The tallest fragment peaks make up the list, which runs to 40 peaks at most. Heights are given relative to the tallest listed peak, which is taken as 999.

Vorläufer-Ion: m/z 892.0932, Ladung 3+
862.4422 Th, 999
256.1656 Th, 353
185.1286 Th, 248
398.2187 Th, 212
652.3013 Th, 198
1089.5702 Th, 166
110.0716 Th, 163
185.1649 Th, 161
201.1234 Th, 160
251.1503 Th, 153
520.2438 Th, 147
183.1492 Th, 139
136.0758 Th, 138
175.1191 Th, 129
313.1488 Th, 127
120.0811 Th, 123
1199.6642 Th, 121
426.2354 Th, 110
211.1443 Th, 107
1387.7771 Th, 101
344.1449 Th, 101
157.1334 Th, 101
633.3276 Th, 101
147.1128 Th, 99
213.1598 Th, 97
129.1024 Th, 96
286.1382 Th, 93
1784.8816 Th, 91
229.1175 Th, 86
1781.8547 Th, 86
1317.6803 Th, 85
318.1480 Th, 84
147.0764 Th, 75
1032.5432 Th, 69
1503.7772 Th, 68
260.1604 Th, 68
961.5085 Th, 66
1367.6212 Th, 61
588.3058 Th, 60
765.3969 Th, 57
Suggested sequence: VSM[Oxidation]EEEVDVHSVDIGAVPIFENSR (0.90)
Chemical formula: C114H180N30O42S
Monoisotopic mass: 2673.2592 Da
Precursor mass error: -0.5 ppm
Explained intensity: 42%
Bond coverage: 9 of 23
Measured neutral mass: 2673.258 Da
Order taken from the database: V1-H10, S11-V12, D13-I14, F20-S23
Fragment annotation: {"175.1191": "y(1) +R", "652.3013": "y(5)", "765.3969": "y(6) +I", "862.4422": "y(7) +P", "961.5085": "y(8) +V", "1032.5432": "y(9) +A", "1089.5702": "y(10) +G", "1317.6803": "y(12) +DI", "1503.7772": "y(14) +SV", "318.1480": "y(5)-17(2+)", "286.1382": "int DIG", "344.1449": "int EVD", "110.0716": "H immonium", "120.0811": "F immonium"}

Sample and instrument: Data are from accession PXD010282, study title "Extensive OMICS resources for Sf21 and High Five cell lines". Organisms in this study: Spodoptera frugiperda and Trichoplusia ni. Sample conditions: strain: Sf21; material: cells; extract: tryptic peptides, high pH reversed-phase prefractionated; method: MaxQuant Andromeda peak list, HCD FTMS. Protease: trypsin. Fragment peaks have been charge-reduced to 1+ wherever their charge could be determined.